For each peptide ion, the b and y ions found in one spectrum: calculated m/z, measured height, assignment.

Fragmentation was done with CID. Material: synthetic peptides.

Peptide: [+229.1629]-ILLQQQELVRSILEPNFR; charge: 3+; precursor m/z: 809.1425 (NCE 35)
BEGIN PEAKS
322.187  26 <y2>
343.254  171 <b1>
456.338  197 <b2>
533.283  999 <y4>
566.317  26 <y9(2+)>
569.422  184 <b3>
615.851  26 <y10(2+)>
662.326  79 <y5>
672.393  210 <y11(2+)>
697.481  184 <b4>
725.951  131 <b10(2+)>
736.915  26 <y12(2+)>
769.467  118 <b11(2+)>
775.410  158 <y6>
825.540  210 <b5>
864.973  53 <y14(2+)>
882.551  250 <b13(2+)>
888.494  66 <y7>
929.003  79 <y15(2+)>
947.072  868 <b14(2+)>
953.598  53 <b6>
975.526  184 <y8>
985.545  158 <y16(2+)>
995.599  53 <b15(2+)>
1042.087  408 <y17(2+)>
1052.620  92 <b16(2+)>
1082.641  184 <b7>
1126.154  184 <b17(2+)>
1195.725  66 <b8>
1294.793  53 <b9>
END PEAKS

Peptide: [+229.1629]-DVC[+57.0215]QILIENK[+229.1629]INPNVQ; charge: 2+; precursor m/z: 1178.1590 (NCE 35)
BEGIN PEAKS
345.197  30 <b1>
444.266  30 <b2>
457.241  50 <y4>
571.283  30 <y5>
604.296  40 <b3>
699.401  20 <y10(2+)>
732.355  150 <b4>
836.479  140 <b10(2+)>
845.439  220 <b5>
893.021  290 <b11(2+)>
950.042  999 <b12(2+)>
958.523  260 <b6>
998.569  80 <b13(2+)>
1006.064  40 <y15(2+)>
1041.625  90 <y7>
1055.590  539 <b14(2+)>
1071.607  240 <b7>
1105.124  999 <b15(2+)>
1155.668  130 <y8>
1200.650  120 <b8>
1284.711  170 <y9>
1314.693  40 <b9>
1397.795  100 <y10>
1510.879  120 <y11>
1623.963  20 <y12>
1671.950  70 <b10>
1752.022  20 <y13>
1785.034  110 <b11>
1899.077  130 <b12>
1912.052  20 <y14>
END PEAKS

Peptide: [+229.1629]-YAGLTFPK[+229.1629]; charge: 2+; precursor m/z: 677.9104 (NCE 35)
BEGIN PEAKS
376.276  130 <y1>
393.234  280 <b1>
464.271  230 <b2>
473.328  999 <y2>
521.292  210 <b3>
620.397  270 <y3>
634.376  350 <b4>
721.445  320 <y4>
735.424  340 <b5>
834.529  80 <y5>
882.492  320 <b6>
891.550  310 <y6>
962.587  320 <y7>
979.545  10 <b7>
END PEAKS

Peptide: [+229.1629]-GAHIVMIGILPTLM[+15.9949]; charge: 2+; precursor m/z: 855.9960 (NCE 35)
BEGIN PEAKS
279.137  40 <y2>
476.286  30 <b7(2+)>
477.238  599 <y4>
495.288  20 <b3>
504.797  160 <b8(2+)>
561.339  220 <b9(2+)>
590.322  190 <y5>
608.372  30 <b4>
617.881  260 <b10(2+)>
666.407  30 <b11(2+)>
703.406  10 <y6>
707.440  220 <b5>
712.904  20 <y13(2+)>
716.931  60 <b12(2+)>
760.427  100 <y7>
773.473  40 <b13(2+)>
838.481  130 <b6>
873.511  20 <y8>
951.565  210 <b7>
1004.552  40 <y9>
1008.586  40 <b8>
1103.620  10 <y10>
1121.670  350 <b9>
1234.754  999 <b10>
END PEAKS